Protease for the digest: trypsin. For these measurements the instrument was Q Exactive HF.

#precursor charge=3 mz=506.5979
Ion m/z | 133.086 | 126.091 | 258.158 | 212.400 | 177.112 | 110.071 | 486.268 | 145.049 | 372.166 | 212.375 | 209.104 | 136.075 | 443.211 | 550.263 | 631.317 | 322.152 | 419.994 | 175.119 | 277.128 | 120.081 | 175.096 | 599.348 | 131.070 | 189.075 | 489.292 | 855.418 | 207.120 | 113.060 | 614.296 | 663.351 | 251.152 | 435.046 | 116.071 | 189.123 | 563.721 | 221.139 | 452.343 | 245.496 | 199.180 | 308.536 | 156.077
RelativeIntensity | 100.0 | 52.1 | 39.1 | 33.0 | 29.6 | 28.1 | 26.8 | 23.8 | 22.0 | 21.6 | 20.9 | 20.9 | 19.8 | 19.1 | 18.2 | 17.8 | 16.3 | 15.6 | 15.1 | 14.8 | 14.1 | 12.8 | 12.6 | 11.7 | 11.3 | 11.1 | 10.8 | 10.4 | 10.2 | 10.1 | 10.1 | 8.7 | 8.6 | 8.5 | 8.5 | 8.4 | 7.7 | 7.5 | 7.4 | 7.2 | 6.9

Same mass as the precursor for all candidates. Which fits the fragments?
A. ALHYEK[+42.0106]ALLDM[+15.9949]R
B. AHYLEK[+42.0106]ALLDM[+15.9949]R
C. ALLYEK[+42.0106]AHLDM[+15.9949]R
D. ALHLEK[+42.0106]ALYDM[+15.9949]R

Option B: AHYLEK[+42.0106]ALLDM[+15.9949]R. How many b and y ions does each candidate match? 5 for A, 7 for B, 3 for C and 2 for D.

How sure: 99%
Assigned peaks:
- 110.071: imm H
- 126.091: imm K(ac)-NH3
- 136.075: imm Y
- 175.119: y1
- 209.104: b2
- 258.158: y2-CH4SO
- 322.152: y2
- 372.166: b3
- 486.268: y4-CH4SO
- 550.263: y4
- 599.348: y5-CH4SO
- 614.296: b5
- 663.351: y5